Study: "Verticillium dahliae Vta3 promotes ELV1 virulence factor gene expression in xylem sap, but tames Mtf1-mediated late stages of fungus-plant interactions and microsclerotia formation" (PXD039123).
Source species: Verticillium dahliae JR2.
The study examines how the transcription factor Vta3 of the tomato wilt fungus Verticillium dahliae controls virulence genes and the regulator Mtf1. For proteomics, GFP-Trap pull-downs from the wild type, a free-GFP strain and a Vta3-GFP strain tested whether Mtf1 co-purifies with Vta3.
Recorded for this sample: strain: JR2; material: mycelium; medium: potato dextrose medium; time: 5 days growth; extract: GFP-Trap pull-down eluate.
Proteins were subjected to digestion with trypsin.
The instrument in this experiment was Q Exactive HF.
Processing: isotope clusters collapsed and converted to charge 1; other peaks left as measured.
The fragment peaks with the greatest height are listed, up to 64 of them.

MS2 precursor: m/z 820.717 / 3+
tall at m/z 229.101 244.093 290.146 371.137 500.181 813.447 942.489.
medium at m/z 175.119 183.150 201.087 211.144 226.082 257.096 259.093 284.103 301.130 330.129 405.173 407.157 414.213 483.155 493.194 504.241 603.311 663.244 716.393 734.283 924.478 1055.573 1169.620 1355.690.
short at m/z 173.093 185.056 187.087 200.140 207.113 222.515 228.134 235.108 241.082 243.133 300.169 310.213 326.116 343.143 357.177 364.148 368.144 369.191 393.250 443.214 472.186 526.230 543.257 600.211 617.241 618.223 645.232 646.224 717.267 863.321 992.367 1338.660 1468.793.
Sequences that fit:
1) C[+39.9949]INEYAEEIWNIEPLVVDDR (0.75)
2) something else (0.25)
Annotation: y1 +R = 175.12, y2 +D = 290.15, y3 +D = 405.17, y4 +V = 504.24, y5 +V = 603.31, y6 +L = 716.39, y7 +P = 813.45, y8 +E = 942.49, y9 +I = 1055.57, y10 +N = 1169.62, y11 +W = 1355.69, b2 +C[+39.9949]I = 257.10, b3 +N = 371.14, b4 +E = 500.18, b5 +Y = 663.24, b6 +A = 734.28, b7 +E = 863.32, b8 +E = 992.37, y8-H2O = 924.48, y11-NH3 = 1338.66, b4-NH3 = 483.16, b5-H2O = 645.23, b5-NH3 = 646.22, a2 = 229.10, a3 = 343.14, a4 = 472.19, int. AE-CO = 173.09, int. PL-CO = 183.15, int. IN-CO = 200.14, int. AE = 201.09, int. YA-CO = 207.11, int. PL = 211.14, int. NE-H2O = 226.08, int. IN = 228.13, int. YA = 235.11, int. EE-H2O = 241.08, int. EI = 243.13, int. NE = 244.09, int. EE = 259.09, int. IW = 300.17, int. WN = 301.13, int. PLV = 310.21, int. AEE = 330.13, int. INE = 357.18, int. EYA = 364.15, int. NEY = 407.16, int. IWN = 414.21, int. AEEI = 443.21, int. EYAE = 493.19, int. EIWN = 543.26